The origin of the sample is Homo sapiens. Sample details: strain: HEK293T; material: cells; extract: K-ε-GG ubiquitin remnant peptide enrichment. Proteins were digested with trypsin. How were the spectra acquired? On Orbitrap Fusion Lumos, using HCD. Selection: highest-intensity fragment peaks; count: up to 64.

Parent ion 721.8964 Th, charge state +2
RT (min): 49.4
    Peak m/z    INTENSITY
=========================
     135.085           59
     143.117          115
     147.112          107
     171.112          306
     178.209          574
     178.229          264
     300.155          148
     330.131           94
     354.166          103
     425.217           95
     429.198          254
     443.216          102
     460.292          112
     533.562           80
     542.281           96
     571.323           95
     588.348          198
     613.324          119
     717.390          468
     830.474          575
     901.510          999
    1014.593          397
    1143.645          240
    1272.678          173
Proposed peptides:
  VAEELALEQAK[+114.0429]K (near certain)
PTMs: a diglycine remnant of ubiquitin on K11 | Elemental formula: C62H107N17O22 | Theoretical neutral mass: 1441.7777 Da | Intensity explained: 80% | Bond coverage: 9 of 11 | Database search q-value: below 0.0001 | Measured neutral mass: 1441.778 Da | Order not fixed by the main ion series: V1-A2, A10-K11
Annotation: y7 = 901.510; y6 = 830.474; y5 = 717.390; y8 = 1014.593; b2 = 171.112; b4 = 429.198; y9 = 1143.645; y4 = 588.348; y10 = 1272.678; b3 = 300.155; b6 = 613.324; a2 = 143.117; y3 = 460.292; y1 = 147.112; internal AEEL = 443.216; b5 = 542.281; y4-NH3 = 571.323; internal AEE = 330.131